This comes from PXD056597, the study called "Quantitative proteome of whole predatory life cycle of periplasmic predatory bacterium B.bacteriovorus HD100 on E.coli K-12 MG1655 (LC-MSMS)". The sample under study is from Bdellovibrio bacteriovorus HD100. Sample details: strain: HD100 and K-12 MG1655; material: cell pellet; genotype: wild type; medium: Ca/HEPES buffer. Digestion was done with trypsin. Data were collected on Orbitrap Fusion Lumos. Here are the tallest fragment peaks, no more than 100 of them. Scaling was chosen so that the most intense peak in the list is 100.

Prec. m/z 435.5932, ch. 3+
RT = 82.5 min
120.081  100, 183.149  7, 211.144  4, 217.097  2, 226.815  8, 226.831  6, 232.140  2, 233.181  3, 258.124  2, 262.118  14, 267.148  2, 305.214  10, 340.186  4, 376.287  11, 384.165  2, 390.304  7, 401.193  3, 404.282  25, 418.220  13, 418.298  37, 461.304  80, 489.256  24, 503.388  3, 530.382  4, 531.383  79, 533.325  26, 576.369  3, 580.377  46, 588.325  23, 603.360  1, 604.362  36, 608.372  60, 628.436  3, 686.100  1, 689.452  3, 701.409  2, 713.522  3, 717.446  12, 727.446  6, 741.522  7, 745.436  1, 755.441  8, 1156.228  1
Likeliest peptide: [TMTpro]-LDAIVAWGR
Confidence: near certain
Other possibilities: none found
Calculated mass: 1303.7573 Da
Bond coverage: 7 of 8
Source protein: NADH-quinone oxidoreductase subunit B (nuoB, Q6MIR4)
Location: 34-42
What each peak is:
418.298  b1
604.362  b3
533.325  b2
489.256  y4
588.325  y5
418.220  y3
717.446  b4
305.214  intact tag
390.304  a1
401.193  y3-NH3
576.369  a3
689.452  a4
232.140  y2
701.409  y6